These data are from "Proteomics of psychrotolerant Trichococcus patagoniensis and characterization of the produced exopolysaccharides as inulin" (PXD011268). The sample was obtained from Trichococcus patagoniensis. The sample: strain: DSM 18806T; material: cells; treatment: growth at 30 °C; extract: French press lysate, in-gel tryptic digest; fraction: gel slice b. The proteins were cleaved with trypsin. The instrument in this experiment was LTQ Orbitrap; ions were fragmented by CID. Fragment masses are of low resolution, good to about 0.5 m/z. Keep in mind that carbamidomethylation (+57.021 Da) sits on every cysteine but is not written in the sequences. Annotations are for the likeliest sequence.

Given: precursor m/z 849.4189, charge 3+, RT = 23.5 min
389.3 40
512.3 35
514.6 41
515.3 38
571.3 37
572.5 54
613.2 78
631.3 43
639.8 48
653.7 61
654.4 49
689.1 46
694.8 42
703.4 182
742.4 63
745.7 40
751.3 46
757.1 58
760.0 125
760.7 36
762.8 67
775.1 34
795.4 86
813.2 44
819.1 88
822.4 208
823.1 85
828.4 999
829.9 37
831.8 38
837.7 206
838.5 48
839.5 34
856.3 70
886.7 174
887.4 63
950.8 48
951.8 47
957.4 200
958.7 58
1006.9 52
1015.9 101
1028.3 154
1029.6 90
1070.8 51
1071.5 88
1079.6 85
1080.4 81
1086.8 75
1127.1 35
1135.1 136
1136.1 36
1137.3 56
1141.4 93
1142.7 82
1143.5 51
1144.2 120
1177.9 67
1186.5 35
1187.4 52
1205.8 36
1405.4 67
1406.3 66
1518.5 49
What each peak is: y(4)+ = 512.3, y(5)+ = 613.2, y(6)+ = 742.4, y(7)+ = 856.3, y(8)+ = 957.4, y(10)+ = 1141.4, y(10)++ = 571.3, y(14)++ = 837.7, y(15)++ = 886.7, y(16)++ = 950.8, y(17)++ = 1015.9, y(18)++ = 1079.6, b(6)+ = 775.1, b(10)++ = 653.7, b(11)+ = 1405.4, b(11)++ = 703.4, b(13)++ = 795.4, b(20)++ = 1186.5, y(13)++ or b(12)++ = 760.0, b(8)+ or y(9)+ = 1028.3, b(11)+ isotope = 1406.3
Putative IDs:
1. M(ox)LQQEEPRDYVLATNETHTVR, probability 99%
PTMs: oxidation on M1; Intensity explained: 36%; Cleavages seen: 13 of 20; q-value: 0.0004; Precursor neutral mass: 2545.235 Da